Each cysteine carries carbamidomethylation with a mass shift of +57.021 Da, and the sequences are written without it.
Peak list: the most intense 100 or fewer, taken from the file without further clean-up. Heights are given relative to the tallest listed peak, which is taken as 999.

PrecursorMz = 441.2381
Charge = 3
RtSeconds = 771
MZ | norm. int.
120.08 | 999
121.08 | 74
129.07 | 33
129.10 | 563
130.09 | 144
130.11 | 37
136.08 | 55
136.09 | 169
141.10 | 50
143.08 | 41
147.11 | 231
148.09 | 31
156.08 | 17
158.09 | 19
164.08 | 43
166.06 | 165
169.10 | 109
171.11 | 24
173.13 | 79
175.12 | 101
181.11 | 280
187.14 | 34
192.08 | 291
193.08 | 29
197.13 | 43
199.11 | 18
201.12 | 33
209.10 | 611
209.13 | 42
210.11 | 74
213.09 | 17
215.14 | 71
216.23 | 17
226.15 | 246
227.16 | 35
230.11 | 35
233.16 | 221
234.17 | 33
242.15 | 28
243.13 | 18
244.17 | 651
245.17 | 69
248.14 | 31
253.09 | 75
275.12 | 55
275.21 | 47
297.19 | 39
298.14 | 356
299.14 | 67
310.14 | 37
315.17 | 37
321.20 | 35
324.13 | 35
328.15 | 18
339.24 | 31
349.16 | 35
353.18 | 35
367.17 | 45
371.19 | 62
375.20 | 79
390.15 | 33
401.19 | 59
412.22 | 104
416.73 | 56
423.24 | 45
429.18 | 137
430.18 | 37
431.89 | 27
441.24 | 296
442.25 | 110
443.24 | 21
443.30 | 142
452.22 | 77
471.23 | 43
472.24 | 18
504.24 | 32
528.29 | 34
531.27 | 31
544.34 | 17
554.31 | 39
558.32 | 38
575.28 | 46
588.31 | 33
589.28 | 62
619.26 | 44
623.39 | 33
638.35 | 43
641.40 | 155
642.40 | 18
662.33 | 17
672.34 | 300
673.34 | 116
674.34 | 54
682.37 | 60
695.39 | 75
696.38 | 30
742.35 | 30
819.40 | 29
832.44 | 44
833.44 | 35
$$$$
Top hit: FLTQHHDAKPK
Estimated probability: 99%
Monoisotopic mass: 1320.6939 Da
Precursor mass error: -1.1 ppm
Explained intensity: 41%
Backbone bonds with an ion: 6 of 10
Protein: Angiogenin (Ang, P21570)
Position in protein: 33-43
Stretches of unproven order: F1-Q4, A8-K9
Identified fragments: immonium F (120.08), immonium F M+1 (121.08), y1-H2O (129.10), y1-NH3 (130.09), y1-H2O M+1 (130.11), y1 (147.11), y2-H2O (226.15), y2-H2O M+1 (227.16), a2 (233.16), a2 M+1 (234.17), y2 (244.17), y2 M+1 (245.17), AKP internal (297.19), HDA internal (324.13), TQH-H2O internal (349.16), TQH internal (367.17), HHD internal (390.15), DAKP internal (412.22), y7^2 (416.73), y4 (443.30), y5 (558.32), y6 (695.39), y7 (832.44), y7 M+1 (833.44)

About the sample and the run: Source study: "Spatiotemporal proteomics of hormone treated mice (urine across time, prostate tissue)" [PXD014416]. The sample under study is from Mus musculus. Sample details: material: prostate; treatment: untreated; time: 8 weeks. Proteins were cut into peptides with trypsin. Instrument: Q Exactive, HCD.